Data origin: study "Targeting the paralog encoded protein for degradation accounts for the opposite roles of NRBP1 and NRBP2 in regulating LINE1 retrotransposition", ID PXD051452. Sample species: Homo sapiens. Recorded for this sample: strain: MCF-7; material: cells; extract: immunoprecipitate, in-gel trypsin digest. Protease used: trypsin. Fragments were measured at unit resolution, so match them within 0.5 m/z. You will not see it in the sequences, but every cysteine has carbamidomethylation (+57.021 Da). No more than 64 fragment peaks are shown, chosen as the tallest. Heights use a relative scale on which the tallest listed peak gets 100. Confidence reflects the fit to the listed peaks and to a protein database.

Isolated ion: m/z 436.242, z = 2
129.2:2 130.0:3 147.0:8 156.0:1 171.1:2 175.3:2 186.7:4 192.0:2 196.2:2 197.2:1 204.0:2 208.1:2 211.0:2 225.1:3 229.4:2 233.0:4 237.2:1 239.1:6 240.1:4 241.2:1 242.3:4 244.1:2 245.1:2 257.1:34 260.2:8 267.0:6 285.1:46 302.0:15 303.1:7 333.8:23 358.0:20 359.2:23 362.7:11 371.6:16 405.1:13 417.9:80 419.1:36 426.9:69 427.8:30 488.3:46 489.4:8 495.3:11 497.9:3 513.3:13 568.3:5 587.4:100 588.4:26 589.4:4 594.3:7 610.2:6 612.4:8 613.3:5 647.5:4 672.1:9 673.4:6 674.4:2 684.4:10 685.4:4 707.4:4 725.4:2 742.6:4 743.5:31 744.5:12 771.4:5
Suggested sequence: [Delta:H(2)C(2)]-EEVEVLK
Chance of being right: 0.75
Neutral mass: 870.469 Da
Annotation: 587.4 is y5; 426.9 is parent-H2O^2+; 285.1 is b2; 488.3 is y4; 257.1 is a2; 588.4 is y5 isotope; 359.2 is y3; 513.3 is b4; 495.3 is b4-H2O; 612.4 is b5; 260.2 is y2; 489.4 is y4 isotope; 147.0 is y1; 594.3 is b5-H2O; 267.0 is b2-H2O; 707.4 is b6-H2O; 130.0 is y1-NH3; 129.2 is y1-H2O; 725.4 is b6; 156.0 is b1